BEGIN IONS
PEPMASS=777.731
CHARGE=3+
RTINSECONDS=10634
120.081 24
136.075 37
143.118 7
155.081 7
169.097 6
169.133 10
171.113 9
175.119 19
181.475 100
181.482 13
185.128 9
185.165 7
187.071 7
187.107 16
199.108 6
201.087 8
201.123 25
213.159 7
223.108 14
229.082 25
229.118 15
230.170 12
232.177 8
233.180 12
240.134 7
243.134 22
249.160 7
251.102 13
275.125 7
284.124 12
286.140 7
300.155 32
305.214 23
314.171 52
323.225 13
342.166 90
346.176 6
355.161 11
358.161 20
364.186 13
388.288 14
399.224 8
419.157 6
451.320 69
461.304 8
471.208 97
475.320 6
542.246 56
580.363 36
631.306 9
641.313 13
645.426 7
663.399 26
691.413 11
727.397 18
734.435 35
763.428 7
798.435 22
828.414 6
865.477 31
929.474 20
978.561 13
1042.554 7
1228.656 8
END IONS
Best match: [Acetyl]-ADLEAVLADVSYLMAM[Oxidation]EK[TMTpro] [99%]
Modified residues: acetylation on the N-terminus, oxidation on M16 and a TMTpro tag on K18
Molecular formula: C96[13C]7H168N20[15N]2O34S2
Explained intensity: 73%
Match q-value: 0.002
Order not fixed by the main ion series: A1-D2, L7-Y12
Identified fragments:
136.08  Imm-Y
143.12  internal-AV-CO
169.10  internal-VS-H2O
171.11  internal-AV
185.13  internal-LA
185.17  internal-VL-CO
187.07  internal-AD
187.11  internal-VS
201.09  a2
201.12  internal-DL-CO
213.16  internal-VL
223.11  internal-SY-CO
229.08  b2
229.12  internal-DL
243.13  internal-LE
251.10  internal-SY
286.14  internal-ADV
300.16  internal-EAV
305.21  tag ion
314.17  a3
342.17  b3
346.18  internal-SYL-H2O
358.16  internal-DLE
364.19  internal-SYL
399.22  internal-VLAD
451.32  y1
471.21  b4
542.25  b5
580.36  y2
641.31  b6
663.40  y3-CH4SO
727.40  y3
734.44  y4-CH4SO
798.44  y4
865.48  y5-CH4SO
929.47  y5
978.56  y6-CH4SO
1042.55  y6
1228.66  y8-CH4SO

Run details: Species in the dataset: Homo sapiens and Mus musculus. Recorded for this sample: run type: fraction series; material: hippocampus; tmt channels: wild type and Crbn knockout mice (4 each); fraction: 14. Peptides were generated by digestion with trypsin. Spectra were recorded on Orbitrap Eclipse using HCD fragmentation.